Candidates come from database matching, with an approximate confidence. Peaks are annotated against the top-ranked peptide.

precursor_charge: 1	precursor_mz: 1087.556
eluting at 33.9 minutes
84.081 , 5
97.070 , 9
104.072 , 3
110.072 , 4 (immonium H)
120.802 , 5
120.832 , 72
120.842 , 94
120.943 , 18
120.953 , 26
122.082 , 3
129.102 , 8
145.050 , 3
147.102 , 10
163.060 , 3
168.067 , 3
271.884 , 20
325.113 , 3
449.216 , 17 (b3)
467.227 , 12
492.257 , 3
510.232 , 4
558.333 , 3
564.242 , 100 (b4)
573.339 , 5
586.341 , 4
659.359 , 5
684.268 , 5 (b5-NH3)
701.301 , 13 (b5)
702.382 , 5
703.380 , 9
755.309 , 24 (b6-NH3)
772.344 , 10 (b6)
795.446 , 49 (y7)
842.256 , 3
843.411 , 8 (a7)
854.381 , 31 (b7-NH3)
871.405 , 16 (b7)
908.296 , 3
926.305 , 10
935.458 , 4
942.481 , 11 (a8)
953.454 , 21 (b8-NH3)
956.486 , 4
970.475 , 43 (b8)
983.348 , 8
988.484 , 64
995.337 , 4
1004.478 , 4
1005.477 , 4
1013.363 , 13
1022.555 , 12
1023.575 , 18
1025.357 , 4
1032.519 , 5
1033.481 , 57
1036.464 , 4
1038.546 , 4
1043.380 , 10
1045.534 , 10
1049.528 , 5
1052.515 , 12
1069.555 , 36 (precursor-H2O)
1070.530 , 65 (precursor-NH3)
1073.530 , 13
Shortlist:
  YERDHAVVV (99%)
PTMs: none
Explained intensity: 43%
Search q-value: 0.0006
Observed mass: 1086.549 Da
Order not fixed by the main ion series: Y1-E2

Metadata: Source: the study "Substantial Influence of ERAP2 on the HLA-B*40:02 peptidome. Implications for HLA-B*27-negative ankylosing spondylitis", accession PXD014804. Source species: Homo sapiens. Recorded for this sample: strain: HMy2.C1R transfected with HLA-B*40:02; material: B lymphoblastoid cells; extract: HLA class I-bound peptides (W6/32 immunoaffinity, acid elution). Sample preparation did not include digestion with a protease. Spectra were recorded on Q Exactive using HCD fragmentation.